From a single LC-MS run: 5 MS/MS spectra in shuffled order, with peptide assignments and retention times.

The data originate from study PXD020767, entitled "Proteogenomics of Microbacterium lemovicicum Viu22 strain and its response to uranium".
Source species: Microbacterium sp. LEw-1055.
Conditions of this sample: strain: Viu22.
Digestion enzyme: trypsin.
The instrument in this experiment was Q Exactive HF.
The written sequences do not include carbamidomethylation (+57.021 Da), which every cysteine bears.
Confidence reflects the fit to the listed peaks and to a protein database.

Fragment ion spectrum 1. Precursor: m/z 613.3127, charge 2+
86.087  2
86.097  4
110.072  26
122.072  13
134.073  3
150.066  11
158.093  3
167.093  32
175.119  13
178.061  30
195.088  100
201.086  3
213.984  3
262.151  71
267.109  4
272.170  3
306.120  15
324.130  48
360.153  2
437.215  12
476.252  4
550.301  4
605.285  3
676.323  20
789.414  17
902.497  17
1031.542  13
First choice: GHELLAEVDSR, 99%
Annotated peaks: 195.088 is b2 | 262.151 is y2 | 324.130 is b3 | 167.093 is a2 | 110.072 is imm H | 676.323 is y6 | 902.497 is y8 | 789.414 is y7 | 306.120 is b3-H2O | 175.119 is y1 | 1031.542 is y9 | 437.215 is b4 | 86.097 is imm L/I | 267.109 is internal HE | 550.301 is b5 | 476.252 is y4 | 158.093 is y1-NH3 | 605.285 is y5 | 201.086 is internal AE | 360.153 is y3-NH3
RT: 40.5 min

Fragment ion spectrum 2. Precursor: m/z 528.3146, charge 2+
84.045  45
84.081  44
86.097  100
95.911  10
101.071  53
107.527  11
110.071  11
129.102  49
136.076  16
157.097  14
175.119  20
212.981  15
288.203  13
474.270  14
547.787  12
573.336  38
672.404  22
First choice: VGVQVVTPTR, 99%
Annotated peaks: 101.071 is imm Q | 129.102 is a2 | 84.045 is imm Q-NH3 | 573.336 is y5 | 672.404 is y6 | 175.119 is y1 | 474.270 is y4 | 157.097 is b2
RT: 40.0 min

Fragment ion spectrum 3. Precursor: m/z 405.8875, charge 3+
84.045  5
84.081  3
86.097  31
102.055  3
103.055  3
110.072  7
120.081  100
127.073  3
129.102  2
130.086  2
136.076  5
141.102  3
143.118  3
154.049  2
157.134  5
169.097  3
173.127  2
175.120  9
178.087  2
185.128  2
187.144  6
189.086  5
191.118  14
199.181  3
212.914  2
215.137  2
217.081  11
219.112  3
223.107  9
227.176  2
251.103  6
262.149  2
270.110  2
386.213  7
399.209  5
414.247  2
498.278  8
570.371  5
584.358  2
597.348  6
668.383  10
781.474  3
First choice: FASELAVVHSR, 99%
Annotated peaks: 120.081 is imm F | 86.097 is imm L/I | 191.118 is a2 | 217.081 is internal SE | 668.383 is y6 | 175.120 is y1 | 498.278 is y4 | 110.072 is imm H | 597.348 is y5 | 84.045 is imm E-H2O | 157.134 is internal LA-CO | 189.086 is internal SE-CO | 399.209 is y3 | 781.474 is y7 | 219.112 is b2 | 102.055 is imm E | 185.128 is internal LA | 262.149 is y2
RT: 42.4 min

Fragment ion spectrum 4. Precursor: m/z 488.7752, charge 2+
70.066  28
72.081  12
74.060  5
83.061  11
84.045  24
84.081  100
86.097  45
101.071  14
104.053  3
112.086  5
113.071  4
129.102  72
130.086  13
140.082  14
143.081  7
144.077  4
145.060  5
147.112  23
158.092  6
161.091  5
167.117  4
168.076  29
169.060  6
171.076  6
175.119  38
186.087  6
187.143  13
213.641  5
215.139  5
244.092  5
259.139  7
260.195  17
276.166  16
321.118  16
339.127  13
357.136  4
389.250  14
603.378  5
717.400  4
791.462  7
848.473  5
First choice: QGSTLTLTR, 99%
Annotated peaks: 86.097 is imm L/I | 175.119 is y1 | 168.076 is b2-H2O | 84.045 is imm Q-NH3 | 276.166 is y2 | 389.250 is y3 | 101.071 is a1 | 791.462 is y7 | 259.139 is y2-NH3 | 186.087 is b2 | 169.060 is b2-NH3 | 158.092 is a2 | 603.378 is y5 | 112.086 is imm R-NH3 | 74.060 is imm T
RT: 33.4 min

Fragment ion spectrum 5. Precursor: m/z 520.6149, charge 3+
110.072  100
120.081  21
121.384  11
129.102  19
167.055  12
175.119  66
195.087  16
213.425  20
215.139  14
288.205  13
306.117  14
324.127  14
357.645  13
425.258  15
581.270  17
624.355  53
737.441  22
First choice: HGEVTGLELAQHIR, 99%
Annotated peaks: 110.072 is imm H | 175.119 is y1 | 624.355 is y5 | 737.441 is y6 | 581.270 is b6 | 195.087 is b2 | 425.258 is y3 | 306.117 is b3-H2O | 324.127 is b3 | 288.205 is y2
RT: 49.3 min